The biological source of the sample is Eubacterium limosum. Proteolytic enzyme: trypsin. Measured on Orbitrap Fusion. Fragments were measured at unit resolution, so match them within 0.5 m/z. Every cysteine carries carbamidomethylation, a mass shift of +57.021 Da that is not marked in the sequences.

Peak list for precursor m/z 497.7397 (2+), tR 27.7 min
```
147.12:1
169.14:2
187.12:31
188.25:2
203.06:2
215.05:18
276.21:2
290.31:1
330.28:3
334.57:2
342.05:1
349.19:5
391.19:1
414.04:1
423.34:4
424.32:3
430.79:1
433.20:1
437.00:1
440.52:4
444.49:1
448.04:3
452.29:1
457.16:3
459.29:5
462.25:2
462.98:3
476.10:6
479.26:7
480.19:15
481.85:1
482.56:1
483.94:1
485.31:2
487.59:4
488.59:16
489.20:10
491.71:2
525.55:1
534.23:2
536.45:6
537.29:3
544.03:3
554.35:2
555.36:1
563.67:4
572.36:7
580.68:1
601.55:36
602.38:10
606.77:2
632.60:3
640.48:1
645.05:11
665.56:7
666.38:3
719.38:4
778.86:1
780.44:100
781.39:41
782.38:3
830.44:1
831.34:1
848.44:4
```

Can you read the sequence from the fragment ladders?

Neutral mass 993.465 Da (precursor m/z 497.7397, 2+).

y ladder, starting at 19.018 for water plus a proton, read from the C-terminus:
y? 423.34: +404.32 = an unread stretch
y? 536.45: +113.11 = L/I
y? 665.56: +129.11 = E
y? 780.44: +114.88 = D
Subtracting the last y ion from MH+: 214.03 = possibly D + V, or L/I + T

b ladder (N-terminus first), start = proton (1.007):
b2 215.05: +214.04 = possibly D + V, or L/I + T
b3 330.28: +115.23 = D
b4 459.29: +129.01 = E
b5 572.36: +113.07 = L/I
b6 719.38: +147.02 = F
b7 848.44: +129.06 = E
Gap between the last b ion and the whole peptide (MH+, less water): 128.02 = K/Q

These steps get as far as [214.04]DELFE(K/Q), leaving the gaps open. L stands for leucine or isoleucine, which have the same mass.

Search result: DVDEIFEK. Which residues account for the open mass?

DV weighs 214.095, for the gap of 214.04.
Whole peptide: calculated 993.465 Da, measured 993.465.

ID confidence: 0.99
Fragment ions: y3 = 423.34, y4 = 536.45, y5 = 665.56, y6 = 780.44, y7^2 = 440.52, b2 = 215.05, b3 = 330.28, b4 = 459.29, b5 = 572.36, b6 = 719.38, b7 = 848.44, b5-18 = 554.35, a2 = 187.12, prec-18^2 = 488.59, y4 isotope = 537.29, y5 isotope = 666.38, y6 isotope = 781.39